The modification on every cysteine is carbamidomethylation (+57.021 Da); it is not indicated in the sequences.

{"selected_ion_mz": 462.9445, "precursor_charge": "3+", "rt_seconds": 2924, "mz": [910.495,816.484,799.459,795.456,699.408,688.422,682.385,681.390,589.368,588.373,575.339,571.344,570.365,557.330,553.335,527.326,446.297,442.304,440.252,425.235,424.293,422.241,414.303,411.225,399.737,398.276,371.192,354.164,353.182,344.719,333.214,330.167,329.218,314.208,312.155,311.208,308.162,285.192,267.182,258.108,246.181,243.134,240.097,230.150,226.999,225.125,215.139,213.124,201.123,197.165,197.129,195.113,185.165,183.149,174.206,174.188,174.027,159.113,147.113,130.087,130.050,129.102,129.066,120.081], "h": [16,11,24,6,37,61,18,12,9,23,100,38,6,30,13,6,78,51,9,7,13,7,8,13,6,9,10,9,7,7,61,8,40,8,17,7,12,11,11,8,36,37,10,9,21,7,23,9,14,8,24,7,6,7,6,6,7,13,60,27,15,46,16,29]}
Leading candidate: KTVLEQLELSVK (high)
Chemical formula: C62H111N15O20
Monoisotopic mass: 1385.8130 Da
Mass error: -0.9 ppm
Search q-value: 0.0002
Residues whose order the peaks leave open: K1-T2
Fragment annotation: 129.102 (y1-H2O), 130.087 (y1-NH3), 147.113 (y1), 201.123 (int. TV), 213.124 (b2-NH3), 215.139 (y4-NH3^2), 225.125 (int. LE-H2O), 230.150 (b2), 240.097 (int. EQ-H2O), 243.134 (int. LE), 246.181 (y2), 258.108 (int. EQ), 311.208 (b3-H2O), 312.155 (int. ELS-H2O), 314.208 (int. TVL), 329.218 (b3), 330.167 (int. ELS), 333.214 (y3), 344.719 (y6^2), 353.182 (int. LEQ-H2O), 371.192 (int. LEQ), 399.737 (y7-H2O^2), 424.293 (b4-H2O), 442.304 (b4), 446.297 (y4), 553.335 (b5-H2O), 557.330 (y5-H2O), 571.344 (b5), 575.339 (y5), 681.390 (b6-H2O), 682.385 (b6-NH3), 688.422 (y6), 699.408 (b6), 795.456 (b7-NH3), 799.459 (y7-NH3), 816.484 (y7)

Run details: The origin of the sample is Homo sapiens. Digestion protease: trypsin. Instrument and fragmentation method: Orbitrap Exploris 480, HCD.